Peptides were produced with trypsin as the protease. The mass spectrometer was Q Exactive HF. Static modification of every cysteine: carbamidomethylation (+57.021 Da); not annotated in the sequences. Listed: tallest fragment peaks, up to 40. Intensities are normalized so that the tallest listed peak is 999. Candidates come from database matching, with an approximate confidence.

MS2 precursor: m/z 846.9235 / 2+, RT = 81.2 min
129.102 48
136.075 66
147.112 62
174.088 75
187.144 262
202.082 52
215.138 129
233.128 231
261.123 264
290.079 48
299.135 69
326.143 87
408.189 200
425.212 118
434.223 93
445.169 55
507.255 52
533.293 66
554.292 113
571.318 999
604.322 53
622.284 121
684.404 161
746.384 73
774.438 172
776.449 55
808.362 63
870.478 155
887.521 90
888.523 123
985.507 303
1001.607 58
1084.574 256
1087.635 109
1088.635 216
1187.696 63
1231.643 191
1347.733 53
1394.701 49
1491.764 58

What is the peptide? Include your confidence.
* NSPYFVDWIPNNVK (0.99)

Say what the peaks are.
y1 147.112
y5 571.318
y6 684.404
y7 870.478
y8 985.507
y9 1084.574
y10 1231.643
y11 1394.701
y12 1491.764
y12++ 746.384
b2 202.082
b3 299.135
y1-H2O 129.102
y5-NH3 554.292
b4-NH3 445.169
a2 174.088
internal PY-CO 233.128
internal PY 261.123
internal PNN 326.143
internal PYF 408.189
internal PNNV 425.212
internal PYFVD 622.284
internal PYFVDW 808.362
immonium Y 136.075

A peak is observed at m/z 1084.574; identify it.
You are looking at y9 at m/z 1084.574, which corresponds to the last 9 residues (VDWIPNNVK), charge 1+.

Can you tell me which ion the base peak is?
That peak, m/z 571.318, is y5: the last 5 residues (PNNVK), charge 1+.

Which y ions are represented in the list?
y1, y5, y6, y7, y8, y9, y10, y11 and y12.

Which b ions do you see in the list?
b2 and b3.